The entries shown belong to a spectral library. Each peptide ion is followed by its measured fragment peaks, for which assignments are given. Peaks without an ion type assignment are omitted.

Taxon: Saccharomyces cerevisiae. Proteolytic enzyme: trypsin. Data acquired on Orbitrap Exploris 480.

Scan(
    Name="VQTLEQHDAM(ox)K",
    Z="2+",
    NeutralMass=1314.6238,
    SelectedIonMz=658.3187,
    peaks=[(1024.508, 100, "y9-CH4SO"), (228.134, 90, "b2"), (1088.503, 84, "y9"), (129.102, 48, "y1-H2O"), (147.113, 45, "y1"), (874.378, 43, "y7"), (211.107, 42, "b2-NH3"), (617.275, 34, "y5"), (329.183, 33, "b3"), (600.273, 31, "y10-NH3++"), (101.071, 31, "imm. Q"), (987.464, 30, "y8"), (810.373, 30, "y7-CH4SO"), (480.211, 25, "y4"), (544.760, 25, "y9++"), (416.215, 24, "y4-CH4SO"), (608.795, 23, "y10++"), (923.456, 22, "y8-CH4SO"), (599.782, 21, "y10-H2O++"), (745.329, 21, "y6"), (365.186, 20, "y3"), (311.171, 18, "b3-H2O"), (553.272, 18, "y5-CH4SO"), (130.086, 17, "y1-NH3"), (200.140, 17, "a2"), (110.071, 15, "imm. H"), (294.147, 13, "y2"), (681.330, 13, "y6-CH4SO"), (102.055, 13, "imm. E"), (649.309, 10, "prec-H2O++")]
)
Chance of being right: 0.99

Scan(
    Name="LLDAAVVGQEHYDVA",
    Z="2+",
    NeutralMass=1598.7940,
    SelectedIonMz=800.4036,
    peaks=[(342.203, 100, "b3"), (199.181, 96, "a2"), (918.398, 90, "y8"), (1017.458, 89, "y9"), (258.109, 88, "int. DAA"), (1116.531, 80, "y10"), (227.175, 66, "b2"), (1373.645, 59, "y13"), (604.274, 55, "y5"), (371.195, 50, "int. LDAA"), (1187.567, 44, "y11"), (357.178, 39, "int. DAAV"), (999.454, 37, "y9-H2O"), (484.277, 35, "b5"), (1258.609, 31, "y12"), (300.156, 29, "int. LDA"), (413.240, 28, "b4"), (583.345, 25, "b6"), (1098.529, 24, "y10-H2O"), (110.072, 22, "imm. H"), (242.149, 22, "int. AAV"), (385.242, 22, "a4"), (733.314, 18, "y6"), (452.187, 18, "int. GQEH"), (136.076, 18, "imm. Y")]
)
Chance of being right: 0.99